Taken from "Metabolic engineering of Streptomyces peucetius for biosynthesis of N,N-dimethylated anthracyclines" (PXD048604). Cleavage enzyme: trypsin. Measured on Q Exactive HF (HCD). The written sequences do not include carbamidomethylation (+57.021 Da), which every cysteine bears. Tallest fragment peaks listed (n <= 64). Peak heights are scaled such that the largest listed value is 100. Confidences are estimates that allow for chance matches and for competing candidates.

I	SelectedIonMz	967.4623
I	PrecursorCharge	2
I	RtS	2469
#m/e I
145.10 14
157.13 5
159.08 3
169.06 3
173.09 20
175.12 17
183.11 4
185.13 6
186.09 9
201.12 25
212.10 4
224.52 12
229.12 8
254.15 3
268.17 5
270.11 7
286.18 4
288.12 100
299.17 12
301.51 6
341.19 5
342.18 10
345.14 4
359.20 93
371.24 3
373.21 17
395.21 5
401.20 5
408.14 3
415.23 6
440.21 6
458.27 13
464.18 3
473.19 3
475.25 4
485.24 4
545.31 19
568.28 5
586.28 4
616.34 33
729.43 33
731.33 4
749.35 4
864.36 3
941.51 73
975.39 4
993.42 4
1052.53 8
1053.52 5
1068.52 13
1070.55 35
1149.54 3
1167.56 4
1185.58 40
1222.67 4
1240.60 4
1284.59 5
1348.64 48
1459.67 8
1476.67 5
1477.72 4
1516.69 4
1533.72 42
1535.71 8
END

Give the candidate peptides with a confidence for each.
TADIGQYDEPDIASVPSR (0.99)

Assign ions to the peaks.
288.12 [b3] | 359.20 [y3] | 941.51 [y9] | 1348.64 [y12] | 1533.72 [y14] | 1185.58 [y11] | 1070.55 [y10] | 729.43 [y7] | 616.34 [y6] | 201.12 [internal DI-CO] | 173.09 [b2] | 545.31 [y5] | 175.12 [y1] | 373.21 [a4] | 145.10 [a2] | 458.27 [y4] | 299.17 [internal IGQ] | 342.18 [y3-NH3] | 186.09 [internal GQ] | 229.12 [internal DI] | 1052.53 [y10-H2O] | 1459.67 [y13-NH3] | 270.11 [b3-H2O] | 185.13 [internal IA] | 440.21 [b5-H2O] | 157.13 [internal IA-CO] | 568.28 [b6-H2O] | 1053.52 [y10-NH3] | 341.19 [y3-H2O] | 401.20 [b4] | 731.33 [b7-H2O] | 1516.69 [y14-NH3] | 586.28 [b6] | 749.35 [b7] | 1167.56 [y11-H2O] | 993.42 [b9] | 159.08 [internal AS] | 464.18 [internal GQYD] | 408.14 [internal YDE]

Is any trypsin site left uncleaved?
Missed sites: 0.

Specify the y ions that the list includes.
y1, y3, y4, y5, y6, y7, y9, y10, y11, y12 and y14.

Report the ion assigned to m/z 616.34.
Identity of m/z 616.34: y6 - the last 6 residues (ASVPSR), charge 1+.